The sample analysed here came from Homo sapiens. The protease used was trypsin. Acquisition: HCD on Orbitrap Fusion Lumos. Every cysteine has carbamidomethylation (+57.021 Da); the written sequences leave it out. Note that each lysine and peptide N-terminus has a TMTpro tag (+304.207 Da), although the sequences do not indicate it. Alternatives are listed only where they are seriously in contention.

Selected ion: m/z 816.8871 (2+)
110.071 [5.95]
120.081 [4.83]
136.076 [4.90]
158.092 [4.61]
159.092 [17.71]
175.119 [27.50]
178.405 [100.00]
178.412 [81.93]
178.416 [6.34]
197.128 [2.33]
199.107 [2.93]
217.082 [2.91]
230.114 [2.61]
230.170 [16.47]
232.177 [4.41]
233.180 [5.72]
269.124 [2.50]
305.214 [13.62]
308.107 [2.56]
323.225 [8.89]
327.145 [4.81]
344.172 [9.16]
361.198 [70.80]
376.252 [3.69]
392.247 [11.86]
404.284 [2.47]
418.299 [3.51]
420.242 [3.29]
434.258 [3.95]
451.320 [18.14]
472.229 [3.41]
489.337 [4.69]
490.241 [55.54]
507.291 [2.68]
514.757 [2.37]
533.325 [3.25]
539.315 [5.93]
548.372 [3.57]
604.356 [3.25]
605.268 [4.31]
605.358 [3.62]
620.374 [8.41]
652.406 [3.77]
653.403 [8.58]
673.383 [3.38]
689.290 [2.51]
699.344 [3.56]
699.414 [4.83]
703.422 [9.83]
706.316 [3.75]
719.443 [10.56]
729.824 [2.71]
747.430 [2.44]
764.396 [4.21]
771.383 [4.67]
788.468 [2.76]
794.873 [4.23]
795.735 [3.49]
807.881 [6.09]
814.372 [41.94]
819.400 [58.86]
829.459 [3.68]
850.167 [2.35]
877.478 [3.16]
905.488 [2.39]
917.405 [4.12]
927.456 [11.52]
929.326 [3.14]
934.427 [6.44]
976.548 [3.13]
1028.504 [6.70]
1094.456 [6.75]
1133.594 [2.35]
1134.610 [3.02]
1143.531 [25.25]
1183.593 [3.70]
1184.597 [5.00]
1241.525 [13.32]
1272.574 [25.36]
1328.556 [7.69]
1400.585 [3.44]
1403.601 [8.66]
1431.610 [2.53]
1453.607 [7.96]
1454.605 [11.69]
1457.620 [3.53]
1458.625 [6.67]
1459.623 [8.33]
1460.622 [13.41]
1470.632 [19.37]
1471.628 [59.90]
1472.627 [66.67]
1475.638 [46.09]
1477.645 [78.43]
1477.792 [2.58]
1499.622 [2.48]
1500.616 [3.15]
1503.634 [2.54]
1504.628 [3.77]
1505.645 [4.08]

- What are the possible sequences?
    SFCDLTDEWR (99%)

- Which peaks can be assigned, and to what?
  120.08 = F immonium | 158.09 = y1-NH3 | 159.09 = W immonium | 175.12 = y1 | 305.21 = cleaved tag | 344.17 = y2-NH3 | 361.20 = y2 | 392.25 = b1 | 472.23 = y3-H2O | 490.24 = y3 | 539.32 = b2 | 605.27 = y4 | 689.29 = y5-NH3 | 699.34 = b3 | 706.32 = y5 | 807.88 = precursor-H2O++ | 814.37 = b4 | 819.40 = y6 | 917.41 = y7-NH3 | 927.46 = b5 | 934.43 = y7 | 1028.50 = b6 | 1094.46 = y8 | 1143.53 = b7 | 1241.53 = y9 | 1272.57 = b8